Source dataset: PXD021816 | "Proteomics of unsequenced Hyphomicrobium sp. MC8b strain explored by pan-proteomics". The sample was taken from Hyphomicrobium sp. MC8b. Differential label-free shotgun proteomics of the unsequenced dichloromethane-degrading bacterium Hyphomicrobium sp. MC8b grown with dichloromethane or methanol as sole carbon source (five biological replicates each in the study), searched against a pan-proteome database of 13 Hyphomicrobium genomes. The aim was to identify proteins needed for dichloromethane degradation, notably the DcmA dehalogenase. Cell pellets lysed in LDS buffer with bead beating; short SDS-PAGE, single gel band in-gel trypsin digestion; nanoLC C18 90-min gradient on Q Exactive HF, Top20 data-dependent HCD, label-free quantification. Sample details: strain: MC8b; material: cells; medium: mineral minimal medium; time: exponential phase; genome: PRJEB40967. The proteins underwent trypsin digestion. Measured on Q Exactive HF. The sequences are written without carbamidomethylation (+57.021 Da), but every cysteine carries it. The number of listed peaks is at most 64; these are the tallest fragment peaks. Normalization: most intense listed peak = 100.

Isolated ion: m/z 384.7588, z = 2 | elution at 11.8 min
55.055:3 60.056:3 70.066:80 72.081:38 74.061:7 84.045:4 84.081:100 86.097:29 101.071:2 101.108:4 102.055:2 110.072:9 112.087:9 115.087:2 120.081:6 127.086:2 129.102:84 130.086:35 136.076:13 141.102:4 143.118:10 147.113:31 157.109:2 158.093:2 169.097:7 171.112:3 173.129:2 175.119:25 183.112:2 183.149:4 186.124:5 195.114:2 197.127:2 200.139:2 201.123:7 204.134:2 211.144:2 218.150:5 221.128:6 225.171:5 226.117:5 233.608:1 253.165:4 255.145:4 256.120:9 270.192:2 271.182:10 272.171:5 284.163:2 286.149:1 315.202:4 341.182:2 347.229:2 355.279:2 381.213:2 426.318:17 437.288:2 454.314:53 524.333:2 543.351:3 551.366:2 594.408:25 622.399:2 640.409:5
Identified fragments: y1+ = 147.113, y2+ = 218.150, y3+ = 315.202, b2+ = 270.192, b4+ = 454.314, b5+ = 551.366, b6+ = 622.399, y1-H2O+ = 129.102, y1-NH3+ = 130.086, y2-H2O+ = 200.139, y2-NH3+ = 201.123, b2-NH3+ = 253.165, b4-NH3+ = 437.288, a3+ = 355.279, a4+ = 426.318, a6+ = 594.408, imm. P = 70.066, imm. K-NH3 = 84.081, imm. L/I = 86.097, imm. K = 101.108, imm. R-NH3 = 112.087
ID: RLLAPAK
Est. probability: 0.90
Formula: C35H65N11O8
Calculated monoisotopic mass: 767.5018 Da
Precursor mass error: +1.7 ppm
Share of listed intensity explained: 69%
Backbone bonds with an ion: 4 of 6
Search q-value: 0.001
Order not shown by the fragments: R1-L2, L3-A4